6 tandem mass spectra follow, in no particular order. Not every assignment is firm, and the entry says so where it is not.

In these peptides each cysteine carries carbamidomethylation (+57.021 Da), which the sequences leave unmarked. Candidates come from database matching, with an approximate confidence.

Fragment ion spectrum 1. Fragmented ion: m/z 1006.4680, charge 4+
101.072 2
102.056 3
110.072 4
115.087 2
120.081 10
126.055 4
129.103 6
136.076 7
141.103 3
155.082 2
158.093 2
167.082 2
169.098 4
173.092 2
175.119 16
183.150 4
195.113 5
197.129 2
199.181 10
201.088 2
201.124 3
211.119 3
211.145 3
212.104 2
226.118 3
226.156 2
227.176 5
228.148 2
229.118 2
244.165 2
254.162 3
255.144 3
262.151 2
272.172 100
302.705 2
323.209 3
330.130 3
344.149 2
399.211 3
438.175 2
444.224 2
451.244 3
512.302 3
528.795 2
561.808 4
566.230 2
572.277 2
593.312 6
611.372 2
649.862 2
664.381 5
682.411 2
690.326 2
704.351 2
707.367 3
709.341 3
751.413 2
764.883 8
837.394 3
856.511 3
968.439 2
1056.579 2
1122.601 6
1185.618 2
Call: LLPPPPKPIEAEEIDDVEYES[+79.9663]GADIQEMGAHQGDPR
Certainty: toss-up, 50%
Also possible: LLPPPPKPIEAEEIDDVEY[+79.9663]ESGADIQEMGAHQGDPR (long shot, 10%)
Matched peaks (first sequence): imm. Q 101.072, imm. E 102.056, imm. H 110.072, imm. Y 136.076, y1-NH3 158.093, int EA-CO 173.092, y1 175.119, int LP-CO 183.150, int PP 195.113, a2 199.181, int EA 201.088, int ID-CO 201.124, int LP 211.145, int PK 226.156, b2 227.176, int ID 229.118, y2-H2O 254.162, y2-NH3 255.144, y2 272.172, int PPK 323.209, int EAE 330.130, int HQGD 438.175, y4 444.224, y5 572.277, y6 709.341, y8 837.394, y9 968.439

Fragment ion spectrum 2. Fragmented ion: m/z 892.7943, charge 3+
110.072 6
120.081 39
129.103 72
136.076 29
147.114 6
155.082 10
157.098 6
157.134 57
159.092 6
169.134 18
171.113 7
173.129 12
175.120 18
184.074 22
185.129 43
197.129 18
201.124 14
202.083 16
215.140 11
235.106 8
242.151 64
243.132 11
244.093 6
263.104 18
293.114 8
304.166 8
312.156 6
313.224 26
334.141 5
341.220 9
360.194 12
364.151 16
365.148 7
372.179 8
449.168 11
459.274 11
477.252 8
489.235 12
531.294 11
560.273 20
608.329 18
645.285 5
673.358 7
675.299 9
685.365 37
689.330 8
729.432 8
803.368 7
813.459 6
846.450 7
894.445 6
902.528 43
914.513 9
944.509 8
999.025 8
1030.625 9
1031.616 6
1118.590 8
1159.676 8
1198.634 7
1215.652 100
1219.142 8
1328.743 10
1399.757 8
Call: AIGVFDADPVYEALPGFTKPEGNLR
Certainty: near certain, 99%
Matched peaks: imm. F 120.081, int GV-CO 129.103, imm. Y 136.076, int PG 155.082, int GV 157.098, a2 157.134, int PV-CO 169.134, int IG 171.113, y1 175.120, b2 185.129, int PV 197.129, b3 242.151, int FD 263.104, int YE 293.114, int GVF 304.166, int DPV 312.156, a4 313.224, int FDA 334.141, b4 341.220, int PVY 360.194, int YEA 364.151, int FDAD 449.168, y4 459.274, int PVYE 489.235, y9++ 531.294, int PVYEA 560.273, y11++ 608.329, int PVYEAL 673.358, y6 685.365, y7 813.459, y15++ 846.450, y8 914.513, y17++ 944.509, y10 1118.590, y11-NH3 1198.634, y11 1215.652, y12 1328.743, y13 1399.757

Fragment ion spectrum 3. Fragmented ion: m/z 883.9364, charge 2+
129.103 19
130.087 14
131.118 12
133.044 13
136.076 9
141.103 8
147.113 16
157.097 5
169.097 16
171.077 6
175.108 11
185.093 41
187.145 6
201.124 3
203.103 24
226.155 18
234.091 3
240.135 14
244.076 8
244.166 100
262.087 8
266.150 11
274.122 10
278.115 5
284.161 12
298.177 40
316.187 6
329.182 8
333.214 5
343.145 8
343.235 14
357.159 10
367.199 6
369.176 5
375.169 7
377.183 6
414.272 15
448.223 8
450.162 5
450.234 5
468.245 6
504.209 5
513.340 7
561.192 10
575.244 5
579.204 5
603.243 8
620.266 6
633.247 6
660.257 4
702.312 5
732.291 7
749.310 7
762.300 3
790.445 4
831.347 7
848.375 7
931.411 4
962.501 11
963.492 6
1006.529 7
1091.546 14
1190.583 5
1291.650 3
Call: TTLCTVEGDNYVAVPK
Certainty: near certain, 99%
Matched peaks: y1-H2O 129.103, y1-NH3 130.087, imm. C(cam) 133.044, imm. Y 136.076, y1 147.113, a2 175.108, b2-H2O 185.093, int TV 201.124, b2 203.103, y2-H2O 226.155, int CT-CO 234.091, int CT-H2O 244.076, y2 244.166, int CT 262.087, int LC 274.122, int NY 278.115, b3-H2O 298.177, b3 316.187, y3 343.235, int TLC-H2O 357.159, int TLC 375.169, int NYV 377.183, y4 414.272, int NYVA 448.223, int GDNY 450.162, y5 513.340, y7 790.445, y9 962.501, y10 1091.546, y12 1291.650

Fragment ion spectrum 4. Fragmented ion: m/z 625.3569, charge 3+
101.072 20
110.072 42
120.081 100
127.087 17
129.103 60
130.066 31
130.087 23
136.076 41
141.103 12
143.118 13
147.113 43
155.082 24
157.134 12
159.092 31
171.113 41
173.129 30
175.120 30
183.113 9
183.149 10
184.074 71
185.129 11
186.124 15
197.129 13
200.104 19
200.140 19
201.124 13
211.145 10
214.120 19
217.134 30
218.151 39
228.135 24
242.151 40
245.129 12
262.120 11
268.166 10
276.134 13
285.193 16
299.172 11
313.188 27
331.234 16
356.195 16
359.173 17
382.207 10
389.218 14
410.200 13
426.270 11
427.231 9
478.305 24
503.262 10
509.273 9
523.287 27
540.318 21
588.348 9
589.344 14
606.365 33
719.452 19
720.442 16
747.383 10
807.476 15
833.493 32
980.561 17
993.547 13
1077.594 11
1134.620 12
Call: IGAALNVTGPFNIQFIAK
Certainty: near certain, 99%
Matched peaks: imm. Q 101.072, imm. F 120.081, int GP-CO 127.087, y1-H2O 129.103, y1-NH3 130.087, a2 143.118, y1 147.113, int GP 155.082, int AL-CO 157.134, b2 171.113, int AL 185.129, int NV-CO 186.124, int GAA 200.104, y2-H2O 200.140, y2-NH3 201.124, int NV 214.120, int PF-CO 217.134, y2 218.151, int LN 228.135, b3 242.151, int PF 245.129, int FN 262.120, int QF 276.134, a4 285.193, int ALN 299.172, b4 313.188, y3 331.234, int NIQ 356.195, int PFN 359.173, int IQF 389.218, b5 426.270, y4 478.305, int FNIQ 503.262, b6-NH3 523.287, b6 540.318, y5-NH3 589.344, y5 606.365, y6 719.452, int PFNIQF 747.383, y7 833.493, y8 980.561, y9 1077.594, y10 1134.620

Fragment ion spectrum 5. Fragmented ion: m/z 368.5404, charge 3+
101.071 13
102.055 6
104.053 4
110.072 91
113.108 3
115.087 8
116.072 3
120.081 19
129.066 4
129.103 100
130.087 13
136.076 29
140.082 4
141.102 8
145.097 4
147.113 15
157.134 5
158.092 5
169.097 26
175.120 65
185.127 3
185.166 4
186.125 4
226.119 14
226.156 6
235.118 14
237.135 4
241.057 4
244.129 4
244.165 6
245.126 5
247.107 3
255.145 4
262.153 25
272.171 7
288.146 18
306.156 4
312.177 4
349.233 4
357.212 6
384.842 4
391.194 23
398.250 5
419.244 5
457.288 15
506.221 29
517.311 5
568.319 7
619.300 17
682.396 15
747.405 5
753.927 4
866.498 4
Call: KLDKIDESR
Certainty: near certain, 98%
Matched peaks: imm. E 102.055, y1-NH3 158.092, y1 175.120, y2-NH3 245.126, y2 262.153, y7+++ 288.146, b3 357.212, y3 391.194, y4 506.221, y5 619.300, y6 747.405

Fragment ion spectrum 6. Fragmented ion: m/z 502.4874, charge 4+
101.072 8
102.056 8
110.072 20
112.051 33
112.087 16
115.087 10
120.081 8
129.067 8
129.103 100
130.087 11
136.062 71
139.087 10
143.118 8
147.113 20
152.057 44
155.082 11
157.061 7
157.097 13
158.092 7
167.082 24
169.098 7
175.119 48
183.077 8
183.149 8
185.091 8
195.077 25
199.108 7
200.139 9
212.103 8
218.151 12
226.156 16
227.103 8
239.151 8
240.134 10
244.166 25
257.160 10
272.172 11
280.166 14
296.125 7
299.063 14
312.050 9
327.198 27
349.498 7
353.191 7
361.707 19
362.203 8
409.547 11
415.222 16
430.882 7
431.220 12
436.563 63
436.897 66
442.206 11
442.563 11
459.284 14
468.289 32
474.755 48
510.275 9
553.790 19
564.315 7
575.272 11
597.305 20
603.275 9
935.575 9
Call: AKDGSSGLSSAPES[+79.9663]PPQRR
Certainty: near certain, 98%
Matched peaks: imm. Q 101.072, imm. E 102.056, imm. R-NH3 112.087, y1-NH3 158.092, y1 175.119, b2 200.139, y5++ 327.198, y8+++ 349.498, y6-H3PO4++ 361.707, y3 459.284, y8-H3PO4++ 474.755, y9-H3PO4++ 510.275, y10-H3PO4++ 553.790, y11-H3PO4++ 597.305, b7 603.275

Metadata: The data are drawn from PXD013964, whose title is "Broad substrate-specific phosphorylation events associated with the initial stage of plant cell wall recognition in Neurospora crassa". The specimen is from Neurospora crassa. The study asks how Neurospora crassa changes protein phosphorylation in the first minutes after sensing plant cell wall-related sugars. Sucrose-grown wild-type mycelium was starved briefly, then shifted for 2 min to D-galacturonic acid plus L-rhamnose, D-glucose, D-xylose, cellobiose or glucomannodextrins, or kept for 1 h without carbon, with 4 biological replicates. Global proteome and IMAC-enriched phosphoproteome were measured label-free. The digestion used trypsin. Analysis was carried out on Q Exactive.